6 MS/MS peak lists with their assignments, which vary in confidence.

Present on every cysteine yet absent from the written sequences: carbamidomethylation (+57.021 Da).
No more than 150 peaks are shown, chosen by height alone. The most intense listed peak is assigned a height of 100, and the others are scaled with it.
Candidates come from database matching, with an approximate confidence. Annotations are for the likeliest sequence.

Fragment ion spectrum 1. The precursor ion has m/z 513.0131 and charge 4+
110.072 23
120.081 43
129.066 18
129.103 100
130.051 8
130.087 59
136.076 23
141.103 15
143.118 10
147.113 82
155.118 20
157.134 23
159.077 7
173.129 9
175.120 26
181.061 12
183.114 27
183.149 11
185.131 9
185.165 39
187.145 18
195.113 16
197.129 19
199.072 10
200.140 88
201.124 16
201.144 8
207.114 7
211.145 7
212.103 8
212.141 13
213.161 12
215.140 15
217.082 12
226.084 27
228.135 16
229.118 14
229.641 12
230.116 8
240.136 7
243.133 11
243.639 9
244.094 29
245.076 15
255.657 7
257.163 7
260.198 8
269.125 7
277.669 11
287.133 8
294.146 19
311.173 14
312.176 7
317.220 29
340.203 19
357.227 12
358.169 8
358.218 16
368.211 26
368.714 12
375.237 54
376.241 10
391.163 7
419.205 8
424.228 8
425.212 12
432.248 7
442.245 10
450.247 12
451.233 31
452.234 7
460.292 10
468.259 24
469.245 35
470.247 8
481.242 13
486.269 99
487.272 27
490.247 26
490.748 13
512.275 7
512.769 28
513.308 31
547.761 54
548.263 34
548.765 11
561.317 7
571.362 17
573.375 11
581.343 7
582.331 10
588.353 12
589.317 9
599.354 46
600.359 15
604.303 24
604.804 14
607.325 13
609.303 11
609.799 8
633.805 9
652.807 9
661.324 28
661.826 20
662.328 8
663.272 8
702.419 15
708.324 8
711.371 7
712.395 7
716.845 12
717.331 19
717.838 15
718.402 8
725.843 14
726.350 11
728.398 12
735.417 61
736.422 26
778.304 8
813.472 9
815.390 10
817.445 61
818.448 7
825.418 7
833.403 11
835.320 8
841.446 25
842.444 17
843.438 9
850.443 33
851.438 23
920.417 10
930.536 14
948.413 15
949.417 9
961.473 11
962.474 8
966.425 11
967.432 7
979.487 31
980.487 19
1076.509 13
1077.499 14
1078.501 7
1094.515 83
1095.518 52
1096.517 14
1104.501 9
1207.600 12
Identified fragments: 147.113 [y1 +K]; 260.198 [y2 +L]; 317.220 [y3 +G]; 432.248 [y4 +D]; 588.353 [y5 +R]; 735.417 [y6 +F]; 368.211 [y6++]; 850.443 [y7 +D]; 979.487 [y8 +E]; 490.247 [y8++]; 1094.515 [y9 +D]; 547.761 [y9++]; 1207.600 [y10 +I]; 604.303 [y10++]; 661.324 [y11++ +N]; 725.843 [y12++ +E]; 200.140 [b2 +KA]; 257.163 [b3 +G]; 486.269 [b5 +TQ]; 243.639 [b5++]; 599.354 [b6 +I]; 728.398 [b7 +E]; 129.103 [y1-H2O]; 130.087 [y1-NH3]; 961.473 [y8-H2O]; 481.242 [y8-H2O++]; 1076.509 [y9-H2O]; 652.807 [y11-NH3++]; 716.845 [y12-H2O++]; 717.331 [y12-NH3++]; 183.114 [b2-NH3]; 240.136 [b3-NH3]; 120.081 [b3-H2O++]; 340.203 [b4-H2O]; 468.259 [b5-H2O]; 469.245 [b5-NH3]; 581.343 [b6-H2O]; 582.331 [b6-NH3]; 711.371 [b7-NH3]; 825.418 [b8-NH3]; 571.362 [a6]; 129.066 [AG internal]; 159.077 [GT internal]; 201.124 [ID-CO internal]; 212.103 [TQ-H2O internal]; 215.140 [IE-CO internal]; 217.082 [DE-CO internal]; 226.084 [EN-H2O internal]; 228.135 [NI internal]; 229.118 [ID internal]; 230.116 [TQ internal]; 243.133 [IE internal]; 244.094 [EN internal]; 245.076 [DE internal]; 419.205 [DFR internal]; 442.245 [RDGL internal]; 201.144 [b2 13C]; 368.714 [y6++ 13C]; 470.247 [b5-NH3 13C]; 487.272 [b5 13C]; 490.748 [y8++ 13C]; 548.263 [y9++ 13C]; 548.765 [y9++ 13C2]; 600.359 [b6 13C]; 604.804 [y10++ 13C]; 661.826 [y11++ 13C]; 662.328 [y11++ 13C2]; 717.838 [y12-NH3++ 13C]; 726.350 [y12++ 13C]; 736.422 [y6 13C]; 962.474 [y8-H2O 13C]; 980.487 [y8 13C]; 1095.518 [y9 13C]; 1096.517 [y9 13C2]
Best hit: KAGTQIENIDEDFRDGLK (99%)
Theoretical neutral mass: 2048.0174 Da; Intensity explained: 62%; Bond coverage: 15 of 17; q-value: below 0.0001

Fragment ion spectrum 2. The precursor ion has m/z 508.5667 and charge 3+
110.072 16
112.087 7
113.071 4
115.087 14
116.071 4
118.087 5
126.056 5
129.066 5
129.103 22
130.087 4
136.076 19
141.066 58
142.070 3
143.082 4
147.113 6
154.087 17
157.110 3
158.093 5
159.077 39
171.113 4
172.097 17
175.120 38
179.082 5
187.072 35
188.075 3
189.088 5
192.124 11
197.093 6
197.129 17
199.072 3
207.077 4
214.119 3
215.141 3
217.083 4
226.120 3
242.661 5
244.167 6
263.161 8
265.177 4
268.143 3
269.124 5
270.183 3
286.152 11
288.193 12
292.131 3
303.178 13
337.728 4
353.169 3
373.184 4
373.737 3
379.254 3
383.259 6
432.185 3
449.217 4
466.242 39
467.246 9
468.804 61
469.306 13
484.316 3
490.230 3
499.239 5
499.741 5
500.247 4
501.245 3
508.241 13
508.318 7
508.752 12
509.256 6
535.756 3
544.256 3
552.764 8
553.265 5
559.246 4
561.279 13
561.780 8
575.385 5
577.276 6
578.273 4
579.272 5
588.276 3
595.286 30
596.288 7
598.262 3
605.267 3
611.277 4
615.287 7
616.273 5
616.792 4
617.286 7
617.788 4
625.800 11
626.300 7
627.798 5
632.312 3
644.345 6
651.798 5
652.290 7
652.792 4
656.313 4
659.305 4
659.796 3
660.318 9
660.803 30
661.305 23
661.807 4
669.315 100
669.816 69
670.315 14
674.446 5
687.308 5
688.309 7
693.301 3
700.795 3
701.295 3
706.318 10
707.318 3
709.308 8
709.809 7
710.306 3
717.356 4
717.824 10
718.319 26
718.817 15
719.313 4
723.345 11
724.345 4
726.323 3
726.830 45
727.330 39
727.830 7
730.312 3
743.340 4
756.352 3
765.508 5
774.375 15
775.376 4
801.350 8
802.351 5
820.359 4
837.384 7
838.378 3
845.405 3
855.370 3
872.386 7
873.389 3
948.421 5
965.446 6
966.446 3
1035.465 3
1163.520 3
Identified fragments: 175.120 [y1 +R]; 303.178 [y2 +Q]; 466.242 [y3 +Y]; 595.286 [y4 +E]; 723.345 [y5 +Q]; 837.384 [y6 +N]; 965.446 [y7 +Q]; 561.279 [y8++ +R]; 625.800 [y9++ +E]; 669.315 [y10++ +S]; 726.830 [y11++ +D]; 187.072 [b2 +AD]; 559.246 [b5 +SER]; 687.308 [b6 +Q]; 801.350 [b7 +N]; 157.110 [y1-H2O]; 158.093 [y1-NH3]; 286.152 [y2-NH3]; 449.217 [y3-NH3]; 577.276 [y4-H2O]; 706.318 [y5-NH3]; 353.169 [y5-H2O++]; 820.359 [y6-NH3]; 948.421 [y7-NH3]; 552.764 [y8-NH3++]; 616.792 [y9-H2O++]; 617.286 [y9-NH3++]; 660.803 [y10-NH3++]; 717.824 [y11-H2O++]; 718.319 [y11-NH3++]; 159.077 [a2]; 189.088 [SE-CO internal]; 199.072 [SE-H2O internal]; 217.083 [SE internal]; 292.131 [YQ internal]; 373.184 [SER internal]; 501.245 [SERQ internal]; 112.087 [immonium R-NH3]; 136.076 [immonium Y]; 188.075 [b2 13C]; 467.246 [y3 13C]; 553.265 [y8-NH3++ 13C]; 561.780 [y8++ 13C]; 596.288 [y4 13C]; 617.788 [y9-NH3++ 13C]; 626.300 [y9++ 13C]; 661.305 [y10-NH3++ 13C]; 661.807 [y10-NH3++ 13C2]; 669.816 [y10++ 13C]; 670.315 [y10++ 13C2]; 707.318 [y5-NH3 13C]; 718.817 [y11-NH3++ 13C]; 719.313 [y11-NH3++ 13C2]; 724.345 [y5 13C]; 727.330 [y11++ 13C]; 727.830 [y11++ 13C2]; 802.351 [b7 13C]; 966.446 [y7 13C]
Best hit: ADSERQNQEYQR (99%)
Theoretical neutral mass: 1522.6760 Da; Intensity explained: 56%; Bond coverage: 11 of 11; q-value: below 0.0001

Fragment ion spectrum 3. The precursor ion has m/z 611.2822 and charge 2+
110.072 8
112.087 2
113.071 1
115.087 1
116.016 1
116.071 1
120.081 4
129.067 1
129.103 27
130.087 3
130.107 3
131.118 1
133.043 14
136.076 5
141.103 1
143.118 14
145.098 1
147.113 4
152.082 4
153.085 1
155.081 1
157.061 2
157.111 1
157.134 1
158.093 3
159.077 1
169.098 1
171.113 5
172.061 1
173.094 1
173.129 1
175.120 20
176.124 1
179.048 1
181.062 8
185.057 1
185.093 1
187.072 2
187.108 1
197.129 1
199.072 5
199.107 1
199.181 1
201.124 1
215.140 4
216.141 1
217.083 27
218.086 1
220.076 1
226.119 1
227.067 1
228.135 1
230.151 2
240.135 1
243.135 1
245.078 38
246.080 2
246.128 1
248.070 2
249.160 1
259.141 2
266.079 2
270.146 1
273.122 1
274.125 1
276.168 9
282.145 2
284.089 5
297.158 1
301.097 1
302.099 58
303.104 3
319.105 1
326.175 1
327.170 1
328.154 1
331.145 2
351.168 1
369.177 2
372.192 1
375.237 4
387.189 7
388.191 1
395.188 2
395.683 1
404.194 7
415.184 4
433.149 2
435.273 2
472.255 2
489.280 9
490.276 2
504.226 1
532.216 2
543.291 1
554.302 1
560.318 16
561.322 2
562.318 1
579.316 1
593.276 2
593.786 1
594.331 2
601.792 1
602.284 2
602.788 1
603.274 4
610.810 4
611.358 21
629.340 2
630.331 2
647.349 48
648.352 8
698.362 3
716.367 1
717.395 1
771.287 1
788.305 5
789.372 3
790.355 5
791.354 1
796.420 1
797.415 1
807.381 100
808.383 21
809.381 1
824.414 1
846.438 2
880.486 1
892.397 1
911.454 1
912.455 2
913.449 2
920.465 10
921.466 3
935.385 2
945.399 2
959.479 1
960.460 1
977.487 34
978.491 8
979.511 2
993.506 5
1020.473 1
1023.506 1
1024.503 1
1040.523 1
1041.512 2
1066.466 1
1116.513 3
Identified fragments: 175.120 [y1 +R]; 276.168 [y2 +T]; 375.237 [y3 +V]; 489.280 [y4 +N]; 560.318 [y5 +A]; 647.349 [y6 +S]; 807.381 [y7 +C]; 404.194 [y7++]; 920.465 [y8 +L]; 977.487 [y9 +G]; 245.078 [b2 +DE]; 302.099 [b3 +G]; 415.184 [b4 +L]; 157.111 [y1-H2O]; 158.093 [y1-NH3]; 259.141 [y2-NH3]; 472.255 [y4-NH3]; 543.291 [y5-NH3]; 629.340 [y6-H2O]; 789.372 [y7-H2O]; 790.355 [y7-NH3]; 395.188 [y7-H2O++]; 395.683 [y7-NH3++]; 959.479 [y9-H2O]; 960.460 [y9-NH3]; 227.067 [b2-H2O]; 284.089 [b3-H2O]; 217.083 [a2]; 387.189 [a4]; 143.118 [GL-CO internal]; 159.077 [SA internal]; 171.113 [GL internal]; 173.129 [VT-CO internal]; 187.072 [EG internal]; 201.124 [VT internal]; 220.076 [CS-CO internal]; 246.128 [LC-CO internal]; 248.070 [CS internal]; 273.122 [SAN internal]; 274.125 [LC internal]; 331.145 [GLC internal]; 372.192 [SANV internal]; 433.149 [CSAN internal]; 112.087 [immonium R-NH3]; 133.043 [immonium C(cam)]; 176.124 [y1 13C]; 218.086 [a2 13C]; 246.080 [b2 13C]; 303.104 [b3 13C]; 388.191 [a4 13C]; 561.322 [y5 13C]; 648.352 [y6 13C]; 791.354 [y7-NH3 13C]; 808.383 [y7 13C]; 809.381 [y7 13C2]; 921.466 [y8 13C]; 978.491 [y9 13C]
Best hit: DEGLCSANVTR (99%)
Theoretical neutral mass: 1220.5456 Da; Intensity explained: 71%; Bond coverage: 9 of 10; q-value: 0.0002

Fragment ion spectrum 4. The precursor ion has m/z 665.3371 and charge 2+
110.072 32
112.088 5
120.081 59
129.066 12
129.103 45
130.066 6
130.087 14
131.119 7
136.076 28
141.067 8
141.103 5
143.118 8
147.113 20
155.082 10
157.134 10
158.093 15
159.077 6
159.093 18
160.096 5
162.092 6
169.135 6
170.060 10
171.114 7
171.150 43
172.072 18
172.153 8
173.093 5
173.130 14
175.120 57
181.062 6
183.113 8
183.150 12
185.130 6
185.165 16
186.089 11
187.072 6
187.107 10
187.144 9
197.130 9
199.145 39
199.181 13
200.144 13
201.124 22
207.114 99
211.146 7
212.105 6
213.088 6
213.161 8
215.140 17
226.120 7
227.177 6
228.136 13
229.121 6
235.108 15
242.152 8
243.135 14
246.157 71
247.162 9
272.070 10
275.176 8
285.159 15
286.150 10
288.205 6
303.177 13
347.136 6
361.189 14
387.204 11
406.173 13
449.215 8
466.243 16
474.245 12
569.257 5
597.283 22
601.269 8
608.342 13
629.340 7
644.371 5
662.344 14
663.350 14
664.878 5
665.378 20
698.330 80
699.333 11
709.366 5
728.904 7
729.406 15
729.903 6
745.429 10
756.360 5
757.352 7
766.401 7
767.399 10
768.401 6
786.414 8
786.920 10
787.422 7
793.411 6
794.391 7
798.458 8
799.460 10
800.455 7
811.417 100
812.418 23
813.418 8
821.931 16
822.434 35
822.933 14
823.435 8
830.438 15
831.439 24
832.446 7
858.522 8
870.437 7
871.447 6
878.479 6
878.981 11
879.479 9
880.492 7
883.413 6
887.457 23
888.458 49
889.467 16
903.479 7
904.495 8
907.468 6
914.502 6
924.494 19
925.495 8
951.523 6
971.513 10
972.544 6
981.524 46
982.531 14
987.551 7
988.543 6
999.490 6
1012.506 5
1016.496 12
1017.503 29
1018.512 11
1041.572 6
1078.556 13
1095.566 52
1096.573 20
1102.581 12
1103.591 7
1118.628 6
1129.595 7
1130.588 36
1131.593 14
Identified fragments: 175.120 [y1 +R]; 303.177 [y2 +Q]; 466.243 [y3 +Y]; 597.283 [y4 +M]; 698.330 [y5 +T]; 811.417 [y6 +L]; 924.494 [y7 +L]; 981.524 [y8 +G]; 1095.566 [y9 +N]; 235.108 [b2 +SF]; 406.173 [b4 +NG]; 158.093 [y1-NH3]; 286.150 [y2-NH3]; 449.215 [y3-NH3]; 793.411 [y6-H2O]; 794.391 [y6-NH3]; 907.468 [y7-NH3]; 207.114 [a2]; 285.159 [NGL internal]; 112.088 [immonium R-NH3]; 120.081 [immonium F]; 136.076 [immonium Y]; 699.333 [y5 13C]; 812.418 [y6 13C]; 813.418 [y6 13C2]; 925.495 [y7 13C]; 982.531 [y8 13C]; 1096.573 [y9 13C]
Best hit: SFNGLLTMYQR (99%)
Theoretical neutral mass: 1328.6547 Da; Intensity explained: 35%; Bond coverage: 9 of 10; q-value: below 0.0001

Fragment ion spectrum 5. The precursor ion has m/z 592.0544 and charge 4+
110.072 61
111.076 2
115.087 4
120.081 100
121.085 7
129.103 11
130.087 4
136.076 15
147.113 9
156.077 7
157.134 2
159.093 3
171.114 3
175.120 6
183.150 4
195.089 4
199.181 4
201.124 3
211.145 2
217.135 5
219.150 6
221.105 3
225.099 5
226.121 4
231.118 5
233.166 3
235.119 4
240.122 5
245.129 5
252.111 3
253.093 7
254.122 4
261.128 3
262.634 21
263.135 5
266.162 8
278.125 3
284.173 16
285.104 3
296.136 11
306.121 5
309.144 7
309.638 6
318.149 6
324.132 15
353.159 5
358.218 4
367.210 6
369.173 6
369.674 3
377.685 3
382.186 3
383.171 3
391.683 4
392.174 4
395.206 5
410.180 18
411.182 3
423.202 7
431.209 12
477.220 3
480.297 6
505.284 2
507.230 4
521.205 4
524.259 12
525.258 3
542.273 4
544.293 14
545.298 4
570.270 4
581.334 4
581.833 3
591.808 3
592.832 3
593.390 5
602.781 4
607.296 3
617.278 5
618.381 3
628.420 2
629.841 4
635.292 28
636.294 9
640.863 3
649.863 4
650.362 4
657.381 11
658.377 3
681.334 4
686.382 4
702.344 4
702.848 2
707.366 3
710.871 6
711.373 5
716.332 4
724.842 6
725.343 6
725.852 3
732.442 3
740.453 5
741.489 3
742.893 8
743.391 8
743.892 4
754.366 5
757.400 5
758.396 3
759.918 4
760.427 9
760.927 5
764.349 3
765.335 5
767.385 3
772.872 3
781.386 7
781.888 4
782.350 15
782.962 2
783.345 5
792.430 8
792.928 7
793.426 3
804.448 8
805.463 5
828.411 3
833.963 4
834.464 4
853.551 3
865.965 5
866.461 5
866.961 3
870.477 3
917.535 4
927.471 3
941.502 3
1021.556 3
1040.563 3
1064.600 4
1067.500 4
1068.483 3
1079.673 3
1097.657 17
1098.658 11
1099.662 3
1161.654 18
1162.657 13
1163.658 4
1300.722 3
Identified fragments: 147.113 [y1 +K]; 284.173 [y2 +H]; 431.209 [y3 +M[Oxidation]]; 544.293 [y4 +I]; 657.381 [y5 +L]; 804.448 [y6 +F]; 917.535 [y7 +L]; 1064.600 [y8 +F]; 1161.654 [y9 +P]; 581.334 [y9++]; 649.863 [y10++ +H]; 707.366 [y11++ +D]; 742.893 [y12++ +A]; 792.430 [y13++ +V]; 865.965 [y14++ +F]; 296.136 [b3 +TGH]; 353.159 [b4 +G]; 410.180 [b5 +G]; 507.230 [b6 +P]; 254.122 [b6++]; 635.292 [b7 +Q]; 318.149 [b7++]; 391.683 [b8++ +F]; 1067.500 [b11 +VAD]; 602.781 [b12++ +H]; 724.842 [b14++ +PF]; 781.386 [b15++ +L]; 129.103 [y1-H2O]; 130.087 [y1-NH3]; 266.162 [y2-H2O]; 367.210 [y3-CH4SO]; 480.297 [y4-CH4SO]; 740.453 [y6-CH4SO]; 1097.657 [y9-CH4SO]; 760.427 [y13-CH4SO++]; 833.963 [y14-CH4SO++]; 278.125 [b3-H2O]; 392.174 [b5-H2O]; 617.278 [b7-H2O]; 309.144 [b7-H2O++]; 309.638 [b7-NH3++]; 764.349 [b8-H2O]; 765.335 [b8-NH3]; 383.171 [b8-NH3++]; 716.332 [b14-NH3++]; 772.872 [b15-NH3++]; 382.186 [a5]; 607.296 [a7]; 171.114 [VA internal]; 195.089 [GH internal]; 217.135 [PF-CO internal]; 225.099 [DH-CO internal]; 226.121 [PQ internal]; 235.119 [HP internal]; 245.129 [PF internal]; 252.111 [GHG internal]; 253.093 [DH internal]; 261.128 [IM[Oxidation] internal]; 285.104 [M[Oxidation]H internal]; 324.132 [ADH internal]; 423.202 [VADH internal]; 505.284 [PFLF internal]; 110.072 [immonium H]; 120.081 [immonium F]; 111.076 [immonium H 13C]; 121.085 [immonium F 13C]; 411.182 [b5 13C]; 545.298 [y4 13C]; 581.833 [y9++ 13C]; 636.294 [b7 13C]; 650.362 [y10++ 13C]; 725.343 [b14++ 13C]; 743.391 [y12++ 13C]; 743.892 [y12++ 13C2]; 760.927 [y13-CH4SO++ 13C]; 781.888 [b15++ 13C]; 792.928 [y13++ 13C]; 793.426 [y13++ 13C2]; 834.464 [y14-CH4SO++ 13C]; 866.461 [y14++ 13C]; 866.961 [y14++ 13C2]; 1098.658 [y9-CH4SO 13C]; 1099.662 [y9-CH4SO 13C2]; 1162.657 [y9 13C]; 1163.658 [y9 13C2]
Best hit: TGHGGPQFVADHPFLFLIM[Oxidation]HK (99%)
Theoretical neutral mass: 2364.1837 Da; Intensity explained: 70%; Bond coverage: 18 of 20; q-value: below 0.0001

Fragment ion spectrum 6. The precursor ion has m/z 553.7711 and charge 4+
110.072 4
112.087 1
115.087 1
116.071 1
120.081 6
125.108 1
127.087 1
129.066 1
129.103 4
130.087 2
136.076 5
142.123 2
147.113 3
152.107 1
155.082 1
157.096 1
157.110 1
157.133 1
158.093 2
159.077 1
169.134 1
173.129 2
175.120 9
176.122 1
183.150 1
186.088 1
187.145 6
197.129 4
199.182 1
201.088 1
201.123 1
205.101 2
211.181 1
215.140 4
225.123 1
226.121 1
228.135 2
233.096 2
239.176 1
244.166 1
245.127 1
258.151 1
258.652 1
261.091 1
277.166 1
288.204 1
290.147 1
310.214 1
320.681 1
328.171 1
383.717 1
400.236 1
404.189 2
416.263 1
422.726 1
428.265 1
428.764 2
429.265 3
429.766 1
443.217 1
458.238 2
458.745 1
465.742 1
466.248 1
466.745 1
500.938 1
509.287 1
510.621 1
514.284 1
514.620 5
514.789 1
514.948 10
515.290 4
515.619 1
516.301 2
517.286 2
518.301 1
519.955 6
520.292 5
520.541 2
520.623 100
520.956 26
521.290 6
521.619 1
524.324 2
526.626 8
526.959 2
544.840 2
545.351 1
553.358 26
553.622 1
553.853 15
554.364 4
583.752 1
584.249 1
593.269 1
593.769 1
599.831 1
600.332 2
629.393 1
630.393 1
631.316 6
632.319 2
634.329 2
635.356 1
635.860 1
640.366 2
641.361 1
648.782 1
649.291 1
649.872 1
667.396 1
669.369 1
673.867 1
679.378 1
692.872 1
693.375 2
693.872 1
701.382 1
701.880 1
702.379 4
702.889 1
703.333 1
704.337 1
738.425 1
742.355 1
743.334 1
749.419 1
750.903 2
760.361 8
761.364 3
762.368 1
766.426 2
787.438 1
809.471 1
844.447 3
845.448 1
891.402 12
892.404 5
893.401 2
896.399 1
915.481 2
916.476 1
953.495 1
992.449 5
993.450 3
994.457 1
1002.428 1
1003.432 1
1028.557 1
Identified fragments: 175.120 [y1 +R]; 288.204 [y2 +I]; 416.263 [y3 +Q]; 277.166 [y4++ +H]; 320.681 [y5++ +S]; 844.447 [y7 +GF]; 422.726 [y7++]; 915.481 [y8 +A]; 458.238 [y8++]; 1028.557 [y9 +L]; 157.110 [y1-H2O]; 158.093 [y1-NH3]; 225.123 [b2-NH3]; 992.449 [b9-CH4SO]; 583.752 [b10-H2O++]; 110.072 [immonium H]; 112.087 [immonium R-NH3]; 120.081 [immonium F]; 176.122 [y1 13C]; 458.745 [y8++ 13C]; 584.249 [b10-H2O++ 13C]; 845.448 [y7 13C]; 916.476 [y8 13C]; 993.450 [b9-CH4SO 13C]; 994.457 [b9-CH4SO 13C2]
Best hit: QLEEHM[Oxidation]NTGQLAGFSHQIR (60%)

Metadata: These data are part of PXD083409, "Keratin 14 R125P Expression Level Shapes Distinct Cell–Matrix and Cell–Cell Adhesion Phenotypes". organism=Homo sapiens. Conditions of this sample: material: integrin adhesion complexes from keratinocytes; time: 72 h culture; extract: DTBP-crosslinked integrin adhesion complex isolation, in-gel trypsin digestion. Digestion of the proteins employed trypsin. Run on Q Exactive HF.